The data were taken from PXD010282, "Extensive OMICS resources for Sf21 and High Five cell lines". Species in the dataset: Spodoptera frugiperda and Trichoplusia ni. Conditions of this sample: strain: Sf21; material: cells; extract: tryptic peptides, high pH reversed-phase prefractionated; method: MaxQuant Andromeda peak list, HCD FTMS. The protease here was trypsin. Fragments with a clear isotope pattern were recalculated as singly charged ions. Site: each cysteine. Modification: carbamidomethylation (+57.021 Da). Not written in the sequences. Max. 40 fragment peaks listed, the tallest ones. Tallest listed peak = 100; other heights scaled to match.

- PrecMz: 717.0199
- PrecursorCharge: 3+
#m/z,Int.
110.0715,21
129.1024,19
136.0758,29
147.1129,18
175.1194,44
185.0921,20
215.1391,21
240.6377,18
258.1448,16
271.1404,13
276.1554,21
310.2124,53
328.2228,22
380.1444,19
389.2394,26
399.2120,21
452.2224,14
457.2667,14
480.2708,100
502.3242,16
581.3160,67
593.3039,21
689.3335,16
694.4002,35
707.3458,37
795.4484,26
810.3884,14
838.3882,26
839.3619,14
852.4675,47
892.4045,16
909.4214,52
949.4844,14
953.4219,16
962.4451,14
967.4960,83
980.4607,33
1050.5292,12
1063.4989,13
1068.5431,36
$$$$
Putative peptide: EVNHLNMAATTN[+0.9840]GTLTPAHR
Reliability: high, 99%
Modifications: deamidation on N12 | Formula: C89H145N29O31S | Theoretical neutral mass: 2148.0382 Da | Precursor error: -0.2 ppm | Bond coverage: 13 of 19 | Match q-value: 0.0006 | Precursor neutral mass: 2148.038 Da
Assignments: 110.0715 -> imm H, 175.1194 -> y1, 215.1391 -> TL internal, 240.6377 -> y4^2+, 480.2708 -> y4, 581.3160 -> y5, 593.3039 -> b5, 689.3335 -> b6-18, 694.4002 -> y6, 707.3458 -> b6, 795.4484 -> y7, 810.3884 -> a7, 838.3882 -> b7, 852.4675 -> y8, 892.4045 -> b8-17, 909.4214 -> b8, 949.4844 -> y9-18, 962.4451 -> b9-18, 967.4960 -> y9, 980.4607 -> b9, 1050.5292 -> y10-18, 1063.4989 -> b10-18, 1068.5431 -> y10